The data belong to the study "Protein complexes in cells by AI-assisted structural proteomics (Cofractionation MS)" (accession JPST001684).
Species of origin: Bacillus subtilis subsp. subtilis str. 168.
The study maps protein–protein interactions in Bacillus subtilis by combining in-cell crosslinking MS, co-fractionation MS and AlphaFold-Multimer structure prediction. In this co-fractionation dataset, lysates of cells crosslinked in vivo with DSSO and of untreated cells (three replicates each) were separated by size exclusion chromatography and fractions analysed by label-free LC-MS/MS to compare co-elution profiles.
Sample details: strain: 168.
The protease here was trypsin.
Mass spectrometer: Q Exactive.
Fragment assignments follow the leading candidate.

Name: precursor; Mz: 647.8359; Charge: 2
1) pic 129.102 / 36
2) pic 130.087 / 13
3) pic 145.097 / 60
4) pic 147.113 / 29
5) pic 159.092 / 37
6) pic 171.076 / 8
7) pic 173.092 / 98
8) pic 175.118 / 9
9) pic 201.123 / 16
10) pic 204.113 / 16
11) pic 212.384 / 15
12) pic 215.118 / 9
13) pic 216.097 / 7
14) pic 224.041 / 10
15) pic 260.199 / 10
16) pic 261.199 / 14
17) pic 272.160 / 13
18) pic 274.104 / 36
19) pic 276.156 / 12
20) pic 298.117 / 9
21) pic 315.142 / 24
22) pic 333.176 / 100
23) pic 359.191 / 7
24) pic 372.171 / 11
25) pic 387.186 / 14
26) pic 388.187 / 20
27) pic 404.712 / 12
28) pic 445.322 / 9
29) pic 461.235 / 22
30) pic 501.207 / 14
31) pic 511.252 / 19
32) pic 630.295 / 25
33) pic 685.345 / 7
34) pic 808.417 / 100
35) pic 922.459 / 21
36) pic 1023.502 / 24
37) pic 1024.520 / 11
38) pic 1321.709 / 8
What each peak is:
y1+ 147.11
y4+ 511.25
y7+ 808.42
y7++ 404.71
y8+ 922.46
y9+ 1023.50
b2+ 173.09
b3+ 272.16
b7+ 685.35
y1-H2O+ 129.10
y1-NH3+ 130.09
a2+ 145.10
int VT 201.12
int TN 216.10
Top hit: TAVTNPTVNSYK
Assignment confidence: secure, 99%
Modified residues: none; Molecular formula: C56H91N15O20; Monoisotopic mass: 1293.6565 Da; Error: +0.6 ppm; Cleavages seen: 7 of 11; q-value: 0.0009; From protein: Glutamine synthetase (glnA, P12425); Position in protein: 286-297; Taxon: Bacillus subtilis; Specificity: one end was not made by the enzyme; Residues whose order the peaks leave open: T1-A2, P6-T7, N9-Y11